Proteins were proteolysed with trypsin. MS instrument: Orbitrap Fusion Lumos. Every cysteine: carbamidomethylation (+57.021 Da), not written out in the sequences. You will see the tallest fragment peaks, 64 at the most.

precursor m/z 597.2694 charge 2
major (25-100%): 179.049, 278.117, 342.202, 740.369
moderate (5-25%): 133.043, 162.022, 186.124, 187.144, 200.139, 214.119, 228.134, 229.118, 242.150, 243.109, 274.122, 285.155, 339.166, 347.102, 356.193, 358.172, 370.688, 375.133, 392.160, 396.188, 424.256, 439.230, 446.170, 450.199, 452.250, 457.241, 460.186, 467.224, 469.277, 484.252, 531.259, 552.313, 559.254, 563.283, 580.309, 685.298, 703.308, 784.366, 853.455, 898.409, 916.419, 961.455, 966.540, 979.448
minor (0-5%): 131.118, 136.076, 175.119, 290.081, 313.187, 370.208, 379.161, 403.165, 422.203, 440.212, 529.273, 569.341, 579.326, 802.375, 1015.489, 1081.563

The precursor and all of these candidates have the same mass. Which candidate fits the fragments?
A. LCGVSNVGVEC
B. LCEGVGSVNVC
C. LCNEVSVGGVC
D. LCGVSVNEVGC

B, which is LCEGVGSVNVC. Count of matched b and y ions: 3 for A, 11 for B, 8 for C and 3 for D.

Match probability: 99%
Fragment matches: immonium C(cam) = 133.04, y1+ = 179.05, GVG internal = 214.12, b2+ = 274.12, y2+ = 278.12, VNV internal = 313.19, CEG internal = 347.10, GSVN internal = 358.17, y3-NH3+ = 375.13, y3+ = 392.16, b3+ = 403.17, CEGV internal = 446.17, b4+ = 460.19, a5+ = 531.26, b5+ = 559.25, b7-H2O+ = 685.30, b7+ = 703.31, b8-H2O+ = 784.37, b8+ = 802.38, b9-H2O+ = 898.41, b9+ = 916.42, b10+ = 1015.49